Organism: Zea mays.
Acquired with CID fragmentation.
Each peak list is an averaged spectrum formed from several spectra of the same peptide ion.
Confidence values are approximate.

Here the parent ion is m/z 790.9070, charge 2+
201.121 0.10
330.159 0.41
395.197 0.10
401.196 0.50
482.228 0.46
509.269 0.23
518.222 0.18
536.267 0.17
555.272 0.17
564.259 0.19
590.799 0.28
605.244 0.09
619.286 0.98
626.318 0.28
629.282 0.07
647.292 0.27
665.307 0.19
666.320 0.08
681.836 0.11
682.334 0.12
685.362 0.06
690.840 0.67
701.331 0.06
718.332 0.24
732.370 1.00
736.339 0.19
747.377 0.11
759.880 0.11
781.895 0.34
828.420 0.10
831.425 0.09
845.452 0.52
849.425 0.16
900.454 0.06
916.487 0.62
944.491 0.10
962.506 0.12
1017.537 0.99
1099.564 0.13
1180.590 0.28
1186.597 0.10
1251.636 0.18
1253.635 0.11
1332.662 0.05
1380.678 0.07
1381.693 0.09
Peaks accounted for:
  395.197 y3+ +YGR
  482.228 y4+ +S
  619.286 y5+ +H
  732.370 y6+ +L
  845.452 y7+ +L
  916.487 y8+ +A
  1017.537 y9+ +T
  509.269 y9++
  1180.590 y10+ +Y
  590.799 y10++
  1251.636 y11+ +A
  626.318 y11++
  1380.678 y12+ +E
  690.840 y12++
  747.377 y13++ +L
  201.121 b2+ +SL
  330.159 b3+ +E
  401.196 b4+ +A
  564.259 b5+ +Y
  665.307 b6+ +T
  736.339 b7+ +A
  849.425 b8+ +L
  962.506 b9+ +L
  1099.564 b10+ +H
  1186.597 b11+ +S
  828.420 y7-NH3+
  681.836 y12-H2O++
  682.334 y12-NH3++
  647.292 b6-H2O+
  718.332 b7-H2O+
  831.425 b8-H2O+
  944.491 b9-H2O+
  666.320 b12-H2O++
  536.267 a5+
  781.895 p-H2O++
  1381.693 y12+ 13C
Candidate sequences: {"SLEAYTALLHSYGR": "99%"}
PTMs: none
Formula: C71H109N19O22
Explained intensity: 92%
Bond coverage: 11 of 13